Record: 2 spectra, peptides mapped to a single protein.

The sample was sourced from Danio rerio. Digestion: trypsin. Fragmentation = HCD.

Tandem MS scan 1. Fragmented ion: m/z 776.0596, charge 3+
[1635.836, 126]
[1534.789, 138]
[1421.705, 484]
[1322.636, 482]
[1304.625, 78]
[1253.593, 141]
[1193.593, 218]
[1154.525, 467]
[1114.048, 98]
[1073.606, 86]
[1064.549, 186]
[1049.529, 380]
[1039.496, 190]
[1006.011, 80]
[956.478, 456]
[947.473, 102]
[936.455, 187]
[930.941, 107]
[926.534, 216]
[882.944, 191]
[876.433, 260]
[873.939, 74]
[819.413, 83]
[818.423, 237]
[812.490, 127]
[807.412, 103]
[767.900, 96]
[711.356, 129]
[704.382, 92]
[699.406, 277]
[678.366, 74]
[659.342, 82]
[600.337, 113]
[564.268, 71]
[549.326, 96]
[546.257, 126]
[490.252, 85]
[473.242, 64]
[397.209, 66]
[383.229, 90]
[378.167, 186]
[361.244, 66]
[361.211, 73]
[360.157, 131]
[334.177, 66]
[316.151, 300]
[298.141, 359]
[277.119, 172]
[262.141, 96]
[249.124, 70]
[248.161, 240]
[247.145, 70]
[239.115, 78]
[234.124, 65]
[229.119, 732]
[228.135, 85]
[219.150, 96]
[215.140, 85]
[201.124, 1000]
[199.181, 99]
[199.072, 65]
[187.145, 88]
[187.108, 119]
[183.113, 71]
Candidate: VESVFETIVEEKEEESTLTK (0.99)
Annotated peaks: 187.108 int(SV), 187.145 int(TI-CO), 201.124 a2, 215.140 int(TI), 219.150 int(VF-CO), 229.119 b2, 247.145 int(VF), 248.161 y2, 249.124 int(FE-CO), 277.119 int(FE), 298.141 b3-H2O, 316.151 b3, 334.177 int(SVF), 360.157 int(FET-H2O), 361.244 y3, 378.167 int(FET), 397.209 b4-H2O, 549.326 y5, 678.366 y6, 711.356 y12++, 767.900 y13++, 807.412 y7, 818.423 y14++, 873.939 y15-H2O++, 882.944 y15++, 936.455 y8, 947.473 y16-H2O++, 956.478 y16++, 1006.011 y17++, 1049.529 y18++, 1064.549 y9, 1114.048 y19++, 1193.593 y10, 1304.625 y11-H2O, 1322.636 y11, 1421.705 y12, 1534.789 y13, 1635.836 y14

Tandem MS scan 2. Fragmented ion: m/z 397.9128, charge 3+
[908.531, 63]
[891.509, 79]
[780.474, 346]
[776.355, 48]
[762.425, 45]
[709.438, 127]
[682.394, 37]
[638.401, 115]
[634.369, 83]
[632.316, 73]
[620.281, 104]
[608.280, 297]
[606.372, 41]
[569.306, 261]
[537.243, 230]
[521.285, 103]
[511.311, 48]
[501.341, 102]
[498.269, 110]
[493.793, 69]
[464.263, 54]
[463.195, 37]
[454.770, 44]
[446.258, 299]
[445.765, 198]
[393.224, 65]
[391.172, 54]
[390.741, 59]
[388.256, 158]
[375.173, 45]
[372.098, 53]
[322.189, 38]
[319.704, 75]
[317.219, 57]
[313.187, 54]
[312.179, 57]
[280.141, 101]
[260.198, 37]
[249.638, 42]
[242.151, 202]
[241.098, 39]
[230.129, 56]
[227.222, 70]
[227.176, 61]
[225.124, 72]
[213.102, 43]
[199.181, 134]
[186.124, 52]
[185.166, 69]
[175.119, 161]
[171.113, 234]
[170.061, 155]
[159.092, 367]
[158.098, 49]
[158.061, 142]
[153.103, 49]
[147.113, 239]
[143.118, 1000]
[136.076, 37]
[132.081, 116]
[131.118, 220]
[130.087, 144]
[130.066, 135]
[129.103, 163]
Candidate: AVLQAAHIAGLK (0.99)
Annotated peaks: 129.103 y1-H2O, 130.087 y1-NH3, 143.118 a2, 147.113 y1, 153.103 b2-H2O, 171.113 b2, 242.151 int(LQ), 260.198 y2, 280.141 int(AAH), 313.187 int(LQA), 317.219 y3, 319.704 y6++, 322.189 int(AHI), 388.256 y4, 390.741 y8++, 393.224 int(AAHI), 446.258 y9-NH3++, 454.770 y9++, 501.341 y5, 511.311 y10++, 638.401 y6, 709.438 y7, 780.474 y8, 891.509 y9-NH3, 908.531 y9

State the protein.
Hypoxia up-regulated protein 1 (hyou1, Q7ZUW2).

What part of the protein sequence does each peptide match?
AVLQAAHIAGLK (179-190), VESVFETIVEEKEEESTLTK (546-565).

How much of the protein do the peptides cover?
3%, that is 32 of 980 residues.